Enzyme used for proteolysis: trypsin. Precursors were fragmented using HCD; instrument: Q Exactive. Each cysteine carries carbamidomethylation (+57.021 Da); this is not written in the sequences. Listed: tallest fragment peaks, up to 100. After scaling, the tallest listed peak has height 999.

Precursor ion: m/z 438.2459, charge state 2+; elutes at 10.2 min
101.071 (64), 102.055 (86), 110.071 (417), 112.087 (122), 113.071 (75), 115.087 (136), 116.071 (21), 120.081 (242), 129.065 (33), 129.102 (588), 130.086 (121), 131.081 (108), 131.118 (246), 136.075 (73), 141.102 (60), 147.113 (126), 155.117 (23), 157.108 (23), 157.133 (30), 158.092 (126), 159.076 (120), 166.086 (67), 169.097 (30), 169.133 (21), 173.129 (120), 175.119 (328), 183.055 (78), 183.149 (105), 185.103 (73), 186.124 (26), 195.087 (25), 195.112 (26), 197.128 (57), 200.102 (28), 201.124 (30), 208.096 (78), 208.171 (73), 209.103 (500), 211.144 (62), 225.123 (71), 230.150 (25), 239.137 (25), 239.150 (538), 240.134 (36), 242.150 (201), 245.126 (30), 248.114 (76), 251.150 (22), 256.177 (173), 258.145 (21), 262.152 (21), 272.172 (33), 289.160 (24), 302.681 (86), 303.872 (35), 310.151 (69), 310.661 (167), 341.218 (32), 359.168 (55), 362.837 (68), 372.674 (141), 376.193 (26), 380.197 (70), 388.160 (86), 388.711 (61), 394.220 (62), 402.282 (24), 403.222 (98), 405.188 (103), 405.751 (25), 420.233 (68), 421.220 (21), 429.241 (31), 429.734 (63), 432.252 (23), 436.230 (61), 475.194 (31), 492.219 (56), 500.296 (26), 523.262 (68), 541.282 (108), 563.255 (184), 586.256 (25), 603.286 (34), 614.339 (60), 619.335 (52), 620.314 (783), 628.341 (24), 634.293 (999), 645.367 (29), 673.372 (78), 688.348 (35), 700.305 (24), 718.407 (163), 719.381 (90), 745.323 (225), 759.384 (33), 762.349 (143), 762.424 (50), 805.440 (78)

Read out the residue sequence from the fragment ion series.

The precursor sits at m/z 438.2459 with charge 2+, so the neutral mass is 874.477 Da.

Stepping through the y ions from the C-terminus, beginning from water plus a proton (19.018):
y1 175.119: +156.101 = R
y2 262.152: +87.033 = S
y3 376.193: +114.041 = N
y4 523.262: +147.069 = F
y5 620.314: +97.052 = P
From: last y ion; to: whole peptide (MH+); difference: 255.17 = a gap consistent with R + V

From a start of one proton (1.007), the b ions read from the N-terminal end:
b2 256.177: +255.170 = a gap consistent with R + V
b4 500.296: +244.119 = a gap consistent with F + P, or L/I + M
b5 614.339: +114.043 = N
Last b ion to whole peptide (MH+, less water): 243.13 = a gap consistent with D + K, or R + S

These singly charged ions give only part of the sequence: [255.170 Da]PFNSR.

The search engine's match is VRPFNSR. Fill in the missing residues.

VR weighs 255.170, for the gap of 255.170.
The peptide's calculated mass is 874.477 Da.

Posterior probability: 0.99
Identified fragments: y1 175.119; y2 262.152; y3 376.193; y4 523.262; y5 620.314; y5++ 310.661; y6++ 388.711; b2 256.177; b4 500.296; b5 614.339; y1-H2O 157.108; y1-NH3 158.092; y2-NH3 245.126; y3-NH3 359.168; y5-NH3 603.286; y6-NH3 759.384; y6-NH3++ 380.197; b2-NH3 239.150; precursor-H2O++ 429.241; precursor-NH3++ 429.734; immonium R-NH3 112.087; immonium F 120.081